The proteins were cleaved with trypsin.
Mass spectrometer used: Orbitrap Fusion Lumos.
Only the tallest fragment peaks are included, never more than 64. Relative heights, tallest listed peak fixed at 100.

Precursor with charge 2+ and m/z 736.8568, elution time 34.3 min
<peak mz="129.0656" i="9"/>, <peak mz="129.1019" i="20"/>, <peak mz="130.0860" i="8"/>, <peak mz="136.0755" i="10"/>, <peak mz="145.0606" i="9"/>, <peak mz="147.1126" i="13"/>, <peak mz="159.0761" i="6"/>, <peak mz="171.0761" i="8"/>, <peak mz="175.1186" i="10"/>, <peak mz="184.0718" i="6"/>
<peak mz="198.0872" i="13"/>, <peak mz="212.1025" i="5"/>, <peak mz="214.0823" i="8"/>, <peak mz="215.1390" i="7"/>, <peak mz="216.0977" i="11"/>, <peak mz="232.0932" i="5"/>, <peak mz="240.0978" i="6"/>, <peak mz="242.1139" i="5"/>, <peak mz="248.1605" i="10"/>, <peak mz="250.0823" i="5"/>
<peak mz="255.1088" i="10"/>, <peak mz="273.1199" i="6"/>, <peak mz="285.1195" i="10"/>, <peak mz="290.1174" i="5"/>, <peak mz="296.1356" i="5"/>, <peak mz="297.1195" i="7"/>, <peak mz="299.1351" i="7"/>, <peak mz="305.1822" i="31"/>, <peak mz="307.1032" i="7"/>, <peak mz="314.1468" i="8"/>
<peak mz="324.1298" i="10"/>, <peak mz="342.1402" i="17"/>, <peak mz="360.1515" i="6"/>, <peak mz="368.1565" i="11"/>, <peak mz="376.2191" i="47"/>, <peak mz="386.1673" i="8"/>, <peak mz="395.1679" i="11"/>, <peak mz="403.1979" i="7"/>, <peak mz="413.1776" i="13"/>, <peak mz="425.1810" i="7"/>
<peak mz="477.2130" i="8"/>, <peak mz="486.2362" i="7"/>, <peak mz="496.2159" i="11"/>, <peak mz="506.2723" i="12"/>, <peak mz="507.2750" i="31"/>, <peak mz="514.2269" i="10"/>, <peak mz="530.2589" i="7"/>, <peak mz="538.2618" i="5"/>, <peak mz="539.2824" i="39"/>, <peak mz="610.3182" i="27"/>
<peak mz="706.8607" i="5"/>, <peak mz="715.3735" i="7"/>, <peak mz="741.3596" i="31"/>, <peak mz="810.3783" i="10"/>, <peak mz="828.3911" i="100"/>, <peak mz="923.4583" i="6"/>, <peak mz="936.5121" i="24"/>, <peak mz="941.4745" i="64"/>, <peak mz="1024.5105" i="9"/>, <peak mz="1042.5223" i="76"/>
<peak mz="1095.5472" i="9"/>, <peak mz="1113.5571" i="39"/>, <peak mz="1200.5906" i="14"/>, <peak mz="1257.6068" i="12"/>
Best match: AGSGSATLSM(+15.99)AFAASK
Conf.: 99%
Modifications: oxidation on M10 | Chemical formula: C61H101N17O23S | Monoisotopic mass: 1471.6977 Da | Precursor error: +0.9 ppm | Matched intensity: 64% | Bonds covered: 11 of 15 | Precursor neutral mass: 1471.699 Da | Stretches of unproven order: A1-G2, M10-F12, A14-S15
Marked peaks: y1 = 147.1126, y3 = 305.1822, y4 = 376.2191, y7 = 741.3596, y8 = 828.3911, y9 = 941.4745, y10 = 1042.5223, y11 = 1113.5571, y12 = 1200.5906, y13 = 1257.6068, b2 = 129.0656, b3 = 216.0977, b4 = 273.1199, b5 = 360.1515, y1-H2O = 129.1019, y1-NH3 = 130.0860, y8-H2O = 810.3783, y9-H2O = 923.4583, y10-H2O = 1024.5105, y11-H2O = 1095.5472, b3-H2O = 198.0872, b4-H2O = 255.1088, b5-H2O = 342.1402, b6-H2O = 413.1776, b7-H2O = 514.2269, int. GS = 145.0606, int. SA = 159.0761, int. SGS-H2O = 214.0823, int. TL = 215.1390, int. SGS = 232.0932